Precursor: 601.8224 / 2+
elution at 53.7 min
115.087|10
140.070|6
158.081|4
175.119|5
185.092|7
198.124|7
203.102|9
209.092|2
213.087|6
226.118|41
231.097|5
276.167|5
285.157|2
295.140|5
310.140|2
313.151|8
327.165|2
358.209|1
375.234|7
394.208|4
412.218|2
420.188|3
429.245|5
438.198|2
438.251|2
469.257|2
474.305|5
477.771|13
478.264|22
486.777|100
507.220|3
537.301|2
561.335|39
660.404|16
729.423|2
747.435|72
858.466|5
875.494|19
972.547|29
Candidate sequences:
#1 ETPQSVSVVTR (prob. 99%)
Formula: C50H87N15O19
Calculated mass: 1201.6303 Da
Precursor mass error: -0.0 ppm
Share of listed intensity explained: 91%
Bonds covered: 10 of 10
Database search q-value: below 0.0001
Precursor neutral mass: 1201.630 Da
Order not shown by the fragments: none
Peak labels: y9 2+ 486.78; y7 747.44; internal PQ 226.12; y5 561.34; y9 972.55; y9-NH3 2+ 478.26; y8 875.49; y6 660.40; y9-H2O 2+ 477.77; a2 203.10; internal PQS 313.15; y3 375.23; internal PQ-CO 198.12; b2-H2O 213.09; y1 175.12; y8-NH3 858.47; b2 231.10; y2 276.17; y8-H2O 2+ 429.25; internal PQS-H2O 295.14; y4 474.31; y10 2+ 537.30; b3-H2O 310.14; y8 2+ 438.25; internal PQSV 412.22; internal TPQ 327.17; y7-H2O 729.42; b4-H2O 438.20; y3-NH3 358.21

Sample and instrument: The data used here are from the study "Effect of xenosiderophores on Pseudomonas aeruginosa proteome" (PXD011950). The sample comes from Pseudomonas aeruginosa PAO1. The sample: strain: PAO1; material: cell lysate; medium: iron-starvation medium. The digestion used trypsin. Spectra from Q Exactive.